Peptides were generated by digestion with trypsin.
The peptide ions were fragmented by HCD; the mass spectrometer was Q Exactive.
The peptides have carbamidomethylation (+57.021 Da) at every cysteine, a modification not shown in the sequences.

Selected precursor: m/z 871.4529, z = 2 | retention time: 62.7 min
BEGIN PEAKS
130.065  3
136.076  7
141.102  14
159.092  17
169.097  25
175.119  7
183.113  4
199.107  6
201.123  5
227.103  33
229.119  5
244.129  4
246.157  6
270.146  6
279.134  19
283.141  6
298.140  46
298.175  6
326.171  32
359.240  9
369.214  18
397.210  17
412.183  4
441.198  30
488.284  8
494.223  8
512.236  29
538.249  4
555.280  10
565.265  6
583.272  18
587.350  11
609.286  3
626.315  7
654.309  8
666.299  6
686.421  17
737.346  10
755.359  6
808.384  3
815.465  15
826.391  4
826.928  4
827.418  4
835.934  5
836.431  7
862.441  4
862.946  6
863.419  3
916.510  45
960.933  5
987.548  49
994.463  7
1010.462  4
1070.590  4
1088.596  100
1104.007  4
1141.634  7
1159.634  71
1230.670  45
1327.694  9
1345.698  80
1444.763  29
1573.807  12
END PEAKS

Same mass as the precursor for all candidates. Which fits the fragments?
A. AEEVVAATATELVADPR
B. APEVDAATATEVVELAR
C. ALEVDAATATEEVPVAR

The answer is APEVDAATATEVVELAR, option B. How many b and y ions match? 2 for A, 24 for B and 3 for C.

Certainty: 99%
Explained peaks: 141.102 [a2] | 169.097 [b2] | 175.119 [y1] | 199.107 [PE-CO internal] | 201.123 [EV-CO internal] | 227.103 [PE internal] | 229.119 [EV internal] | 244.129 [AAT internal] | 246.157 [y2] | 270.146 [a3] | 298.140 [b3] | 326.171 [PEV internal] | 359.240 [y3] | 369.214 [a4] | 397.210 [b4] | 441.198 [PEVD internal] | 488.284 [y4] | 494.223 [b5-H2O] | 512.236 [b5] | 555.280 [a6] | 565.265 [b6-H2O] | 583.272 [b6] | 587.350 [y5] | 626.315 [a7] | 654.309 [b7] | 686.421 [y6] | 737.346 [b8-H2O] | 755.359 [b8] | 808.384 [b9-H2O] | 815.465 [y7] | 826.391 [b9] | 826.928 [y16-H2O 2+] | 827.418 [y16-NH3 2+] | 835.934 [y16 2+] | 836.431 [y16 2+ iso1] | 862.441 [precursor-H2O 2+] | 862.946 [precursor-NH3 2+] | 916.510 [y8] | 987.548 [y9] | 1070.590 [y10-H2O] | 1088.596 [y10] | 1159.634 [y11] | 1230.670 [y12] | 1327.694 [y13-H2O] | 1345.698 [y13] | 1444.763 [y14] | 1573.807 [y15]